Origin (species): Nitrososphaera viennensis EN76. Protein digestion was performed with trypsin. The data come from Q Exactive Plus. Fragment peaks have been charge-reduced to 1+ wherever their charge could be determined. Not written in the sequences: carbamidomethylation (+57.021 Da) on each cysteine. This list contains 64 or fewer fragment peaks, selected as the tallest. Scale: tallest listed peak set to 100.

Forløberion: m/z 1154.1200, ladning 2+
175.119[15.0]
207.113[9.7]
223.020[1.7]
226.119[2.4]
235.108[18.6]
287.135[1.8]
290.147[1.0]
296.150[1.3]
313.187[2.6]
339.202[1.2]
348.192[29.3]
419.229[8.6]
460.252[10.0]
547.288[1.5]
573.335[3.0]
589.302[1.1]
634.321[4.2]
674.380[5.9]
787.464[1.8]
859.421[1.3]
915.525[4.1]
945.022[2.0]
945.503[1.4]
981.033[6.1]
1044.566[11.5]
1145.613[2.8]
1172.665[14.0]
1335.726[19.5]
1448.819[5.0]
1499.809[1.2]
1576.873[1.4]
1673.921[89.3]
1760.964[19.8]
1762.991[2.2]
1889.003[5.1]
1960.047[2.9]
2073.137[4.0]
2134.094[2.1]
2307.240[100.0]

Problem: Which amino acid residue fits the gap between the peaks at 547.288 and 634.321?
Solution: The distance between the peaks is 87.033, which fits the residue mass of serine (S), 87.032.

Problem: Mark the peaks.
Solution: 175.119 (y1 +R), 290.147 (y2 +D), 460.252 (y4 +GL), 573.335 (y5 +L), 674.380 (y6 +T), 787.464 (y7 +L), 915.525 (y8 +Q), 1044.566 (y9 +E), 1172.665 (y10 +K), 1335.726 (y11 +Y), 1448.819 (y12 +L), 1576.873 (y13 +Q), 1673.921 (y14 +P), 1760.964 (y15 +S), 1889.003 (y16 +Q), 1960.047 (y17 +A), 2073.137 (y18 +L), 235.108 (b2 +AY), 348.192 (b3 +L), 419.229 (b4 +A), 547.288 (b5 +Q), 634.321 (b6 +S), 207.113 (a2), 1145.613 (precursor-17^2), 2307.240 (precursor), 226.119 (int(PQ)), 287.135 (int(AQS)), 313.187 (int(LAQ)), 339.202 (int(PQL))

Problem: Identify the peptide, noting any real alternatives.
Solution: {"AYLAQSPQLYKEQLTLGLDR": "99%"}